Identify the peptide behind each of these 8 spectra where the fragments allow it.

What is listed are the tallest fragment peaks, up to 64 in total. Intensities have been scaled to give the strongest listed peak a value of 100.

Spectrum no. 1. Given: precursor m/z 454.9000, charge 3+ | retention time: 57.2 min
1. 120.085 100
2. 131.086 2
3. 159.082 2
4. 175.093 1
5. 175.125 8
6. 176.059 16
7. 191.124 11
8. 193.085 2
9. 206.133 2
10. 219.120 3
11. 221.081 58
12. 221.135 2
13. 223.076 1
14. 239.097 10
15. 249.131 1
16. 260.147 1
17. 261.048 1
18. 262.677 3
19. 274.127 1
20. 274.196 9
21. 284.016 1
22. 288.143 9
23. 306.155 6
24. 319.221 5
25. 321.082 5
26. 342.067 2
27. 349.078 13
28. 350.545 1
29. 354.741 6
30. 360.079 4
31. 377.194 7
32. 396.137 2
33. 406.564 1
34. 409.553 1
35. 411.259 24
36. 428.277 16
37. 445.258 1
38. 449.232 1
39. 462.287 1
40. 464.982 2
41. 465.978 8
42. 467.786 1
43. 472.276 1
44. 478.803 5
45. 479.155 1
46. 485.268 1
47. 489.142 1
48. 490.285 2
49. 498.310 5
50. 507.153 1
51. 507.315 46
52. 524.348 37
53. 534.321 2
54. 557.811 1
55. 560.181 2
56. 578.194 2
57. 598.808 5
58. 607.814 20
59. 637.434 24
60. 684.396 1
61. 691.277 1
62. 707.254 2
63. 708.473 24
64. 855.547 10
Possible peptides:
1. [Acetyl]-FC[Carbamidomethyl]GTFAILHVR: weak, 60%
Matched peaks:
1. 120.085 100 <none>
2. 131.086 2 <none>
3. 159.082 2 <none>
4. 175.093 1 <none>
5. 175.125 8 <none>
6. 176.059 16 <none>
7. 191.124 11 <none>
8. 193.085 2 <none>
9. 206.133 2 <none>
10. 219.120 3 <none>
11. 221.081 58 <none>
12. 221.135 2 <none>
13. 223.076 1 <none>
14. 239.097 10 <none>
15. 249.131 1 <none>
16. 260.147 1 <none>
17. 261.048 1 <none>
18. 262.677 3 <none>
19. 274.127 1 <none>
20. 274.196 9 <none>
21. 284.016 1 <none>
22. 288.143 9 <none>
23. 306.155 6 <none>
24. 319.221 5 <none>
25. 321.082 5 <none>
26. 342.067 2 <none>
27. 349.078 13 <none>
28. 350.545 1 <none>
29. 354.741 6 <none>
30. 360.079 4 <none>
31. 377.194 7 <none>
32. 396.137 2 <none>
33. 406.564 1 <none>
34. 409.553 1 <none>
35. 411.259 24 <none>
36. 428.277 16 <none>
37. 445.258 1 <none>
38. 449.232 1 <prec-NH3+++>
39. 462.287 1 <none>
40. 464.982 2 <none>
41. 465.978 8 <none>
42. 467.786 1 <none>
43. 472.276 1 <none>
44. 478.803 5 <none>
45. 479.155 1 <none>
46. 485.268 1 <none>
47. 489.142 1 <none>
48. 490.285 2 <none>
49. 498.310 5 <none>
50. 507.153 1 <none>
51. 507.315 46 <none>
52. 524.348 37 <none>
53. 534.321 2 <none>
54. 557.811 1 <none>
55. 560.181 2 <none>
56. 578.194 2 <none>
57. 598.808 5 <none>
58. 607.814 20 <none>
59. 637.434 24 <none>
60. 684.396 1 <none>
61. 691.277 1 <none>
62. 707.254 2 <none>
63. 708.473 24 <none>
64. 855.547 10 <none>

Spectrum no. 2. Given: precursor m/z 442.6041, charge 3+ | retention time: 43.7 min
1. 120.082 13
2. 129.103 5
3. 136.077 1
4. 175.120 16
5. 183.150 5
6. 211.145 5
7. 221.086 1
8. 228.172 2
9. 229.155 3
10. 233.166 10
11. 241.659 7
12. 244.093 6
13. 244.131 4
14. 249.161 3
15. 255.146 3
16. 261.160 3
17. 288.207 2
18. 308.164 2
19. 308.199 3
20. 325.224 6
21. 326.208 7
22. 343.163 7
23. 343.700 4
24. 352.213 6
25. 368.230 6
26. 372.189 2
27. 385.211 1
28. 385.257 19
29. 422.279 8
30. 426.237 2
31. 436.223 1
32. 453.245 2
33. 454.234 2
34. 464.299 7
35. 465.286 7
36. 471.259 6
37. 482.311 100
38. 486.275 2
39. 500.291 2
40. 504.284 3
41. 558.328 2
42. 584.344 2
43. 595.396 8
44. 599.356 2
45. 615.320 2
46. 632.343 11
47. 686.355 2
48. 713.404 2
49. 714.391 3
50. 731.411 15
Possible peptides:
1. FLKDQVLPPLR: very strong, 99%
Share of listed intensity explained: 80%
Matched peaks:
1. 120.082 13 <F immonium>
2. 129.103 5 <none>
3. 136.077 1 <none>
4. 175.120 16 <y1>
5. 183.150 5 <int(LP-CO)>
6. 211.145 5 <int(LP)>
7. 221.086 1 <none>
8. 228.172 2 <none>
9. 229.155 3 <none>
10. 233.166 10 <a2>
11. 241.659 7 <y4++>
12. 244.093 6 <int(DQ)>
13. 244.131 4 <b4-NH3++>
14. 249.161 3 <none>
15. 255.146 3 <none>
16. 261.160 3 <b2>
17. 288.207 2 <y2>
18. 308.164 2 <b5-NH3++>
19. 308.199 3 <int(LPP)>
20. 325.224 6 <none>
21. 326.208 7 <none>
22. 343.163 7 <int(DQV)>
23. 343.700 4 <none>
24. 352.213 6 <none>
25. 368.230 6 <y3-NH3>
26. 372.189 2 <int(KDQ)>
27. 385.211 1 <none>
28. 385.257 19 <y3>
29. 422.279 8 <none>
30. 426.237 2 <none>
31. 436.223 1 <none>
32. 453.245 2 <none>
33. 454.234 2 <none>
34. 464.299 7 <y4-H2O>
35. 465.286 7 <y4-NH3>
36. 471.259 6 <int(KDQV)>
37. 482.311 100 <y4>
38. 486.275 2 <b4-H2O>
39. 500.291 2 <none>
40. 504.284 3 <b4>
41. 558.328 2 <none>
42. 584.344 2 <none>
43. 595.396 8 <y5>
44. 599.356 2 <none>
45. 615.320 2 <b5-NH3>
46. 632.343 11 <b5>
47. 686.355 2 <none>
48. 713.404 2 <b6-H2O>
49. 714.391 3 <b6-NH3>
50. 731.411 15 <b6>

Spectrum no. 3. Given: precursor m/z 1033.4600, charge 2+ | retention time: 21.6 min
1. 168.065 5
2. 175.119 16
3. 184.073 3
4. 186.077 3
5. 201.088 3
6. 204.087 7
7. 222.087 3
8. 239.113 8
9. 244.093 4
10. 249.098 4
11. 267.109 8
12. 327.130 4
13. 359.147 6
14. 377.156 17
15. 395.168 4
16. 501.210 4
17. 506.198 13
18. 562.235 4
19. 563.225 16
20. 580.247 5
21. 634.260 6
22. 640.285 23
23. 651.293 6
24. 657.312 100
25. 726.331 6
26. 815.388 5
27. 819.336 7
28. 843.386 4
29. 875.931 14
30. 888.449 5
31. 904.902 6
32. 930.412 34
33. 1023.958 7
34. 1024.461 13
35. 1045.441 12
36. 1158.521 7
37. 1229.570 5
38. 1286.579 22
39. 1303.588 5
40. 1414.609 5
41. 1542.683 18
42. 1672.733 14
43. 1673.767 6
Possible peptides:
1. QQHEGAQGALDSGEPPQC[Carbamidomethyl]R at M+1: strong, 90%
Share of listed intensity explained: 78%
Matched peaks:
1. 168.065 5 <none>
2. 175.119 16 <y1>
3. 184.073 3 <none>
4. 186.077 3 <none>
5. 201.088 3 <none>
6. 204.087 7 <none>
7. 222.087 3 <none>
8. 239.113 8 <b2-H2O>
9. 244.093 4 <none>
10. 249.098 4 <int(HE-H2O)>
11. 267.109 8 <int(HE)>
12. 327.130 4 <none>
13. 359.147 6 <none>
14. 377.156 17 <b3-NH3>
15. 395.168 4 <int(QHE)>
16. 501.210 4 <none>
17. 506.198 13 <b4-NH3>
18. 562.235 4 <b5-H2O>
19. 563.225 16 <b5-NH3>
20. 580.247 5 <b5>
21. 634.260 6 <b6-NH3>
22. 640.285 23 <b13++>
23. 651.293 6 <b6>
24. 657.312 100 <y5>
25. 726.331 6 <none>
26. 815.388 5 <none>
27. 819.336 7 <b8-NH3>
28. 843.386 4 <y7>
29. 875.931 14 <none>
30. 888.449 5 <none>
31. 904.902 6 <y17++>
32. 930.412 34 <y8>
33. 1023.958 7 <prec-H2O++>
34. 1024.461 13 <prec-NH3++>
35. 1045.441 12 <y9>
36. 1158.521 7 <y10>
37. 1229.570 5 <y11>
38. 1286.579 22 <y12>
39. 1303.588 5 <none>
40. 1414.609 5 <none>
41. 1542.683 18 <y15>
42. 1672.733 14 <none>
43. 1673.767 6 <none>

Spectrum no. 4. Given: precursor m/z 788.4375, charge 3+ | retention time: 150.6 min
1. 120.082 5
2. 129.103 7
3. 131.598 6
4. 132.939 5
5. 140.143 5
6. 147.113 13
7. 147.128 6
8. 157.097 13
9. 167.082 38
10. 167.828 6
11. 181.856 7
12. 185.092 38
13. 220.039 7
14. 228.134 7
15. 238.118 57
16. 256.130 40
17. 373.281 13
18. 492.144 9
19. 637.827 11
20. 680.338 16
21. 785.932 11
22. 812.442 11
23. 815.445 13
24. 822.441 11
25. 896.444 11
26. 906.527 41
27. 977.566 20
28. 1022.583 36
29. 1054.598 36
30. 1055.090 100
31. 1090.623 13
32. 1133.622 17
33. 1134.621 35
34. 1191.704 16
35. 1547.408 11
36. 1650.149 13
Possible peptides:
1. PSAPQAQLIHETLATTM[Oxidation]IAILK: strong, 90%
Share of listed intensity explained: 53%
Matched peaks:
1. 120.082 5 <none>
2. 129.103 7 <y1-H2O>
3. 131.598 6 <none>
4. 132.939 5 <none>
5. 140.143 5 <none>
6. 147.113 13 <y1>
7. 147.128 6 <none>
8. 157.097 13 <a2>
9. 167.082 38 <b2-H2O>
10. 167.828 6 <none>
11. 181.856 7 <none>
12. 185.092 38 <b2>
13. 220.039 7 <none>
14. 228.134 7 <a3>
15. 238.118 57 <b3-H2O>
16. 256.130 40 <b3>
17. 373.281 13 <y3>
18. 492.144 9 <none>
19. 637.827 11 <none>
20. 680.338 16 <b7>
21. 785.932 11 <none>
22. 812.442 11 <none>
23. 815.445 13 <none>
24. 822.441 11 <none>
25. 896.444 11 <none>
26. 906.527 41 <y8>
27. 977.566 20 <y9>
28. 1022.583 36 <none>
29. 1054.598 36 <y19++>
30. 1055.090 100 <none>
31. 1090.623 13 <none>
32. 1133.622 17 <y21++>
33. 1134.621 35 <none>
34. 1191.704 16 <y11>
35. 1547.408 11 <none>
36. 1650.149 13 <none>

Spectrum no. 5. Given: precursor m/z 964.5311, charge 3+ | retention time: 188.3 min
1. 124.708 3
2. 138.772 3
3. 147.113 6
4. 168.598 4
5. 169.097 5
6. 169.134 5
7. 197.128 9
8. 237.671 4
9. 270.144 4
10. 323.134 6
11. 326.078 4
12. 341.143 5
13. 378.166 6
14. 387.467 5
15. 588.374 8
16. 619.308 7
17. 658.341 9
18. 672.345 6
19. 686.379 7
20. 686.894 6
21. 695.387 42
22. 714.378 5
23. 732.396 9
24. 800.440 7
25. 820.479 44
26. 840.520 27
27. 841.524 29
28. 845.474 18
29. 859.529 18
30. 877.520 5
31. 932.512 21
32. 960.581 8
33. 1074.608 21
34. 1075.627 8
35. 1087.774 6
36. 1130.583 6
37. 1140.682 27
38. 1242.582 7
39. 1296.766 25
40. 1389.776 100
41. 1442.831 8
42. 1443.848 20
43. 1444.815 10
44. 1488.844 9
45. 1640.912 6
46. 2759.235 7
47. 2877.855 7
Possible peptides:
1. TFQ[Deamidated]LQLLSPSSSIVPAFNTGTITQVIK: strong, 85%
Share of listed intensity explained: 55%
Matched peaks:
1. 124.708 3 <none>
2. 138.772 3 <none>
3. 147.113 6 <y1>
4. 168.598 4 <none>
5. 169.097 5 <int(PA)>
6. 169.134 5 <int(VP-CO)>
7. 197.128 9 <int(VP)>
8. 237.671 4 <none>
9. 270.144 4 <none>
10. 323.134 6 <none>
11. 326.078 4 <none>
12. 341.143 5 <none>
13. 378.166 6 <b3>
14. 387.467 5 <none>
15. 588.374 8 <y5>
16. 619.308 7 <b5>
17. 658.341 9 <none>
18. 672.345 6 <none>
19. 686.379 7 <y13-H2O++>
20. 686.894 6 <none>
21. 695.387 42 <y13++>
22. 714.378 5 <b6-H2O>
23. 732.396 9 <b6>
24. 800.440 7 <none>
25. 820.479 44 <none>
26. 840.520 27 <none>
27. 841.524 29 <y8-H2O>
28. 845.474 18 <b7>
29. 859.529 18 <y8>
30. 877.520 5 <none>
31. 932.512 21 <b8>
32. 960.581 8 <y9>
33. 1074.608 21 <y10>
34. 1075.627 8 <none>
35. 1087.774 6 <none>
36. 1130.583 6 <none>
37. 1140.682 27 <none>
38. 1242.582 7 <none>
39. 1296.766 25 <none>
40. 1389.776 100 <y13>
41. 1442.831 8 <none>
42. 1443.848 20 <none>
43. 1444.815 10 <none>
44. 1488.844 9 <y14>
45. 1640.912 6 <none>
46. 2759.235 7 <none>
47. 2877.855 7 <none>

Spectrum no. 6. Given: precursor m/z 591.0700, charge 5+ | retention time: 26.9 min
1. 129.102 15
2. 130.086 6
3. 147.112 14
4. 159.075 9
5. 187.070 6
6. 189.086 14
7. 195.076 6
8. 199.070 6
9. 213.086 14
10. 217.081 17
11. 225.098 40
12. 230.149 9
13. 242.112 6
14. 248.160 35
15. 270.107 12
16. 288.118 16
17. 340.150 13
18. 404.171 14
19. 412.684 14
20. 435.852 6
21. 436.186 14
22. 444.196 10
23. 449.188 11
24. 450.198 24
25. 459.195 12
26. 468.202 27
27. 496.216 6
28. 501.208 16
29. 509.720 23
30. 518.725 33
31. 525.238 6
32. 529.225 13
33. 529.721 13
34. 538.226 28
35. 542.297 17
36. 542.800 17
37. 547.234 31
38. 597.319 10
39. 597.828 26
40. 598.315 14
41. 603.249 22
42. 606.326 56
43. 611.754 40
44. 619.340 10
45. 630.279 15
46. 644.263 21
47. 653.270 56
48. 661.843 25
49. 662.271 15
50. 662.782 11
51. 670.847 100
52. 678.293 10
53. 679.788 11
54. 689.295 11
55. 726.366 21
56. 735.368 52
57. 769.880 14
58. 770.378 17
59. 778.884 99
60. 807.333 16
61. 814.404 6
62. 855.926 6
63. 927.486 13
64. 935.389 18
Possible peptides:
1. SHSHTQEQTGETASEEQRPGGPSANVTK at M+1: strong, 90%
Share of listed intensity explained: 77%
Matched peaks:
1. 129.102 15 <y1-H2O>
2. 130.086 6 <y1-NH3>
3. 147.112 14 <y1>
4. 159.075 9 <int(TG)>
5. 187.070 6 <int(GE)>
6. 189.086 14 <int(SE-CO)>
7. 195.076 6 <none>
8. 199.070 6 <int(SE-H2O)>
9. 213.086 14 <none>
10. 217.081 17 <int(SE)>
11. 225.098 40 <b2>
12. 230.149 9 <y2-H2O>
13. 242.112 6 <int(GPS)>
14. 248.160 35 <y2>
15. 270.107 12 <int(TGE-H2O)>
16. 288.118 16 <int(TGE)>
17. 340.150 13 <none>
18. 404.171 14 <b7++>
19. 412.684 14 <none>
20. 435.852 6 <none>
21. 436.186 14 <none>
22. 444.196 10 <none>
23. 449.188 11 <b4>
24. 450.198 24 <none>
25. 459.195 12 <b8-H2O++>
26. 468.202 27 <b8++>
27. 496.216 6 <int(HTQE)>
28. 501.208 16 <none>
29. 509.720 23 <b9-H2O++>
30. 518.725 33 <b9++>
31. 525.238 6 <none>
32. 529.225 13 <none>
33. 529.721 13 <none>
34. 538.226 28 <b10-H2O++>
35. 542.297 17 <y11++>
36. 542.800 17 <y11++ isotope>
37. 547.234 31 <b10++>
38. 597.319 10 <y12-H2O++>
39. 597.828 26 <none>
40. 598.315 14 <none>
41. 603.249 22 <none>
42. 606.326 56 <y12++>
43. 611.754 40 <b11++>
44. 619.340 10 <y6>
45. 630.279 15 <none>
46. 644.263 21 <none>
47. 653.270 56 <b12-H2O++>
48. 661.843 25 <y13-H2O++>
49. 662.271 15 <none>
50. 662.782 11 <none>
51. 670.847 100 <y13++>
52. 678.293 10 <b6>
53. 679.788 11 <none>
54. 689.295 11 <none>
55. 726.366 21 <y14-H2O++>
56. 735.368 52 <y14++>
57. 769.880 14 <y15-H2O++>
58. 770.378 17 <y15-NH3++>
59. 778.884 99 <y15++>
60. 807.333 16 <b7>
61. 814.404 6 <y16++>
62. 855.926 6 <y17-H2O++>
63. 927.486 13 <y10>
64. 935.389 18 <b8>

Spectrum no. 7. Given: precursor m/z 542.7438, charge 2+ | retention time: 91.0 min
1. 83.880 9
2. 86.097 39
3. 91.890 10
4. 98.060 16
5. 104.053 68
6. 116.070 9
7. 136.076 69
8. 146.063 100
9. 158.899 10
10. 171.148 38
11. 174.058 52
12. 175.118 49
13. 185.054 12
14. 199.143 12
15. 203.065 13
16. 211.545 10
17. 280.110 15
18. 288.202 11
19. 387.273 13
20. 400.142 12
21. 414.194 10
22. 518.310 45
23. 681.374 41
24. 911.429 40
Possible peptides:
1. [Acetyl]-MDDYMVLR: very strong, 99%
Share of listed intensity explained: 75%
Matched peaks:
1. 83.880 9 <none>
2. 86.097 39 <L/I immonium>
3. 91.890 10 <none>
4. 98.060 16 <none>
5. 104.053 68 <M immonium>
6. 116.070 9 <none>
7. 136.076 69 <Y immonium>
8. 146.063 100 <a1>
9. 158.899 10 <none>
10. 171.148 38 <none>
11. 174.058 52 <b1>
12. 175.118 49 <y1>
13. 185.054 12 <none>
14. 199.143 12 <none>
15. 203.065 13 <none>
16. 211.545 10 <none>
17. 280.110 15 <none>
18. 288.202 11 <y2>
19. 387.273 13 <y3>
20. 400.142 12 <none>
21. 414.194 10 <none>
22. 518.310 45 <y4>
23. 681.374 41 <y5>
24. 911.429 40 <y7>

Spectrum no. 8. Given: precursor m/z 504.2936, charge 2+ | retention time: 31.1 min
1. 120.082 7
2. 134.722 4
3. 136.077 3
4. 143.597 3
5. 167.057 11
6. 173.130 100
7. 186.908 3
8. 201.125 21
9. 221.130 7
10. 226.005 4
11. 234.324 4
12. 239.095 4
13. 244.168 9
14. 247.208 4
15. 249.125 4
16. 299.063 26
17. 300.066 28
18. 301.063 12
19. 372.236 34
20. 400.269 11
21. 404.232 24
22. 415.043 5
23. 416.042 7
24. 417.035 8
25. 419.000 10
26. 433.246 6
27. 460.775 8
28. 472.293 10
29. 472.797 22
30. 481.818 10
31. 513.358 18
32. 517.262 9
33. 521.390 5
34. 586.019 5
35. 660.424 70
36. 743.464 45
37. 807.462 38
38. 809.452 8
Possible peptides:
1. SLM[Oxidation]FIRPK: very strong, 99%
Share of listed intensity explained: 65%
Matched peaks:
1. 120.082 7 <F immonium>
2. 134.722 4 <none>
3. 136.077 3 <none>
4. 143.597 3 <none>
5. 167.057 11 <none>
6. 173.130 100 <a2>
7. 186.908 3 <none>
8. 201.125 21 <b2>
9. 221.130 7 <none>
10. 226.005 4 <none>
11. 234.324 4 <none>
12. 239.095 4 <none>
13. 244.168 9 <y2>
14. 247.208 4 <none>
15. 249.125 4 <none>
16. 299.063 26 <none>
17. 300.066 28 <none>
18. 301.063 12 <none>
19. 372.236 34 <y6-CH4SO++>
20. 400.269 11 <y3>
21. 404.232 24 <y6++>
22. 415.043 5 <none>
23. 416.042 7 <none>
24. 417.035 8 <none>
25. 419.000 10 <none>
26. 433.246 6 <none>
27. 460.775 8 <y7++>
28. 472.293 10 <prec-CH4SO++>
29. 472.797 22 <none>
30. 481.818 10 <none>
31. 513.358 18 <y4>
32. 517.262 9 <none>
33. 521.390 5 <none>
34. 586.019 5 <none>
35. 660.424 70 <y5>
36. 743.464 45 <y6-CH4SO>
37. 807.462 38 <y6>
38. 809.452 8 <none>

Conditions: The sample comes from Homo sapiens. The protease used was trypsin. MS/MS fragmentation: HCD.